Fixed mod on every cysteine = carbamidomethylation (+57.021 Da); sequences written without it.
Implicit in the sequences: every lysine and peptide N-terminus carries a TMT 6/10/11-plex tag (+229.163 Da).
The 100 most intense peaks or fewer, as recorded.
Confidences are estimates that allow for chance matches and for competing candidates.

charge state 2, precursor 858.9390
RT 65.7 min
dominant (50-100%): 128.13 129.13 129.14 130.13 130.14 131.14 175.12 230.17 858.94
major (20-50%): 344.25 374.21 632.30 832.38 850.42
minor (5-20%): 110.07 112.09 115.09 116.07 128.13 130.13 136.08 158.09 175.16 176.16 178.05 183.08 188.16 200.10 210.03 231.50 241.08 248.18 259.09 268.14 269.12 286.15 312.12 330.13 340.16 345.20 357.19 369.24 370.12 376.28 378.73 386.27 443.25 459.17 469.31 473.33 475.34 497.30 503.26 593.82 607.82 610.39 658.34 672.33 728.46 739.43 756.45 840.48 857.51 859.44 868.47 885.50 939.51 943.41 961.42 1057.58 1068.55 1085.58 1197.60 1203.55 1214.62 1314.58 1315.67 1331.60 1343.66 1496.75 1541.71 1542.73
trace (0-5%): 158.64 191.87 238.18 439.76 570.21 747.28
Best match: RQLEEAEEEAQR (very high)
Mods: only the fixed ones
Chemical formula: C67[13C]4H118N21[15N]O27
Calculated monoisotopic mass: 1715.8641 Da
Bond coverage: 8 of 11
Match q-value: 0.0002
Species: Homo sapiens
Observed mass: 1715.863 Da
Order taken from the database: L3-E4, A6-E7, A10-Q11
Peak annotations: 112.09 immonium R-NH3; 128.13 reporter ion; 128.13 reporter ion; 129.13 reporter ion; 129.14 reporter ion; 130.13 reporter ion; 130.13 reporter ion; 130.14 reporter ion; 131.14 reporter ion; 158.09 y1-NH3+; 175.12 y1+; 200.10 internal AQ; 230.17 cleaved tag; 241.08 internal EE-H2O; 259.09 internal EE; 286.15 y2-NH3+; 312.12 internal EEA-H2O; 330.13 internal EEA; 357.19 y3-NH3+; 374.21 y3+; 386.27 b1+; 459.17 internal EEAE; 497.30 b2-NH3+; 503.26 y4+; 607.82 b8++; 610.39 b3-NH3+; 632.30 y5+; 672.33 b9++; 728.46 a4+; 739.43 b4-NH3+; 756.45 b4+; 832.38 y7+; 850.42 prec-NH3++; 857.51 a5+; 858.94 prec++; 859.44 prec++ 13C; 868.47 b5-NH3+; 885.50 b5+; 939.51 b6-NH3+; 943.41 y8-H2O+; 961.42 y8+; 1057.58 a7+; 1068.55 b7-NH3+; 1085.58 b7+; 1197.60 b8-NH3+; 1203.55 y10+; 1214.62 b8+; 1314.58 y11-NH3+; 1315.67 a9+; 1331.60 y11+; 1343.66 b9+

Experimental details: The biological material was derived from Homo sapiens. Experimental condition: strain: KKU-213; material: biliary tract cancer cells; extract: whole proteome. Protease used: trypsin. The instrument used was Q Exactive.